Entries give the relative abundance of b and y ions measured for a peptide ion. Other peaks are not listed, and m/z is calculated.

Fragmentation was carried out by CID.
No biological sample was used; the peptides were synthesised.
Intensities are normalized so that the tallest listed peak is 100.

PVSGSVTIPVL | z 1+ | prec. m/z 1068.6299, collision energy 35
328.223	1	y3
341.182	4	b4
428.214	5	b5
441.307	1	y4
527.282	25	b6
542.355	1	y5
628.330	19	b7
641.423	1	y6
728.455	1	y7
741.414	100	b8
785.477	1	y8
838.467	3	b9
872.509	1	y9
937.535	13	b10
971.577	1	y10

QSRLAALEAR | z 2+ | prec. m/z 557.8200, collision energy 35
175.119	10	y1
216.098	1	b2
246.156	70	y2
280.164	1	y5++
314.182	1	b6++
372.199	4	b3
372.224	4	y7++
375.199	6	y3
435.246	1	b8++
450.275	4	y8++
485.283	2	b4
488.283	4	y4
493.791	2	y9++
559.320	1	y5
627.357	4	b6
630.357	10	y6
740.441	8	b7
743.441	11	y7
869.484	100	b8
899.542	1	y8
940.521	14	b9
986.574	1	y9

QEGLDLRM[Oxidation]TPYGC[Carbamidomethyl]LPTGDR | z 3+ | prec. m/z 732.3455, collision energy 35
258.108	3	b2
273.138	7	y5++
290.146	1	y2
315.130	1	b3
329.680	1	y6++
347.167	2	y3
409.695	2	y7++
428.214	3	b4
438.206	3	y8++
448.215	4	y4
480.234	1	b8++
519.737	2	y9++
530.758	2	b9++
543.241	6	b5
545.268	74	y5
568.264	31	y10++
579.285	1	b10++
618.788	3	y11++
656.325	1	b6
658.352	15	y6
660.816	6	b11++
689.327	10	b12++
692.305	2	y12++
769.342	3	b13++
770.356	12	y13++
812.426	2	b7
818.383	18	y7
825.884	8	b14++
826.898	100	y14++
874.411	1	b15++
875.404	24	y8
884.411	29	y15++
924.935	2	b16++
940.953	1	y16++
953.445	1	b17++
959.461	1	b8
969.464	45	y17++
1010.959	2	b18++
1033.985	1	y18++
1038.467	5	y9
1060.509	3	b9
1135.520	17	y10
1236.568	1	y11
1320.625	1	b11
1377.647	1	b12
1383.603	1	y12
1537.677	1	b13
1650.761	1	b14

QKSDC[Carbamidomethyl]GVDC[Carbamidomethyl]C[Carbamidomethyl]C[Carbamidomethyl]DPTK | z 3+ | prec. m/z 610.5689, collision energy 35
173.110	1	y3++
230.114	3	b4++
248.160	3	y2
257.161	2	b2
310.639	5	y5++
344.193	1	b3
345.213	51	y3
388.174	16	b7++
390.654	8	y6++
445.687	18	b8++
459.220	6	b4
460.240	22	y4
470.670	45	y7++
525.703	18	b9++
528.183	100	y8++
577.717	15	y9++
605.718	4	b10++
606.228	1	y10++
619.250	1	b5
620.271	26	y5
676.272	15	b6
685.733	5	b11++
686.243	22	y11++
743.247	54	b12++
743.757	54	y12++
775.340	21	b7
780.302	36	y6
787.273	14	y13++
791.773	2	b13++
842.297	17	b14++
851.320	7	y14++
890.367	11	b8
940.332	35	y7
1050.398	2	b9
1055.359	46	y8